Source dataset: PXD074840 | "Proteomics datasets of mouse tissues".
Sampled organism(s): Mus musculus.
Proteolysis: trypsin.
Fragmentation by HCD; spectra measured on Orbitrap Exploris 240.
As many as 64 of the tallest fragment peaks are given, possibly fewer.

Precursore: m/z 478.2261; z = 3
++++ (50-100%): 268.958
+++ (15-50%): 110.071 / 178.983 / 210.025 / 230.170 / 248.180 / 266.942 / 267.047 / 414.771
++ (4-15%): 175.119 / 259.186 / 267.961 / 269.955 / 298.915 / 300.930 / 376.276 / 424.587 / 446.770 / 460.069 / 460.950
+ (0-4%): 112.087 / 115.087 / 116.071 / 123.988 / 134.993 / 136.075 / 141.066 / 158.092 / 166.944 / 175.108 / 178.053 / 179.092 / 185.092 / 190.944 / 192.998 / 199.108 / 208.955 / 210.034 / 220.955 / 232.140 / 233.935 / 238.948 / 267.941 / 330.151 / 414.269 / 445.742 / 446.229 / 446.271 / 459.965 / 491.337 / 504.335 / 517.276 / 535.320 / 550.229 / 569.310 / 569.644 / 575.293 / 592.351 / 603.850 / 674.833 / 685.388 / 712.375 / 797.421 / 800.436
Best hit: [TMT6plex]-C[Carbamidomethyl]C[Carbamidomethyl]HASAVADGR
Estimated probability: 90%
Modified residues: a TMT 6/10/11-plex tag on the N-terminus, carbamidomethylation on C1 and carbamidomethylation on C2; Elemental formula: C53[13C]4H94N19[15N]O19S2; Error: +1.0 ppm; Bonds covered: 4 of 10; From protein: Kelch-like protein 31 (Klhl31, Q8BWA5); Location: 457-467; Taxon: Mus musculus; Measured neutral mass: 1431.656 Da
Peak assignments:
immonium H	110.07
immonium R-NH3	112.09
y(1)-NH3	158.09
y(1)	175.12
intact tag	230.17
y(2)	232.14
y(5)	517.28
b(2)	550.23